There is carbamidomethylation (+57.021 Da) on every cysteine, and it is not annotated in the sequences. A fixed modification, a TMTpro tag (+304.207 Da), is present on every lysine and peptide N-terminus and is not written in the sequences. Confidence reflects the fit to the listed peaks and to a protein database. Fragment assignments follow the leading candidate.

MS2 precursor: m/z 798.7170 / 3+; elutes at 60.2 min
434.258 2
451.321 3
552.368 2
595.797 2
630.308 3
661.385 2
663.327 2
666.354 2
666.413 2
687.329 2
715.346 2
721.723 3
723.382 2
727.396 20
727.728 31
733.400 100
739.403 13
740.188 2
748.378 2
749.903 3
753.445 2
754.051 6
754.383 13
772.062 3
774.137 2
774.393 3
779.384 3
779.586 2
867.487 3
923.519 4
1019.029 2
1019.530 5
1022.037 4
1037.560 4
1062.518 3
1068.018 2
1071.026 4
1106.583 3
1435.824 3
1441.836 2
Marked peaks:
y1 +K 451.321
y2 +T 552.368
y3 +N 666.413
y4 +S 753.445
y5 +N 867.487
y7++ +RS(ph) 595.797
b1 +E 434.258
b3 +LN 661.385
b5 +YV 923.519
b6 +N 1037.560
y8-H3PO4++ 630.308
y9-H3PO4++ 687.329
b7-H3PO4 1106.583
b9-H3PO4++ 715.346
Best match: ELNYVNS(ph)RS(ph)NSNTK - good, 90%
Modified residues: phosphorylation on S7 and phosphorylation on S9 | Theoretical neutral mass: 2393.1275 Da | Matched intensity: 13% | Source protein: SNF2 helicase, putative (PF3D7_0624600, C6KT82) | Residues: 2372-2385 | Taxon: Plasmodium falciparum | Precursor neutral mass: 2393.129 Da | Order not fixed by the main ion series: L2-N3, Y4-V5, R8-S9

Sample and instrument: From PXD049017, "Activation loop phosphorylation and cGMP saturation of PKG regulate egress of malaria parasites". The sample was prepared from Plasmodium falciparum 3D7. Digestion: trypsin. The spectra come from Orbitrap Eclipse, and fragmentation was by CID.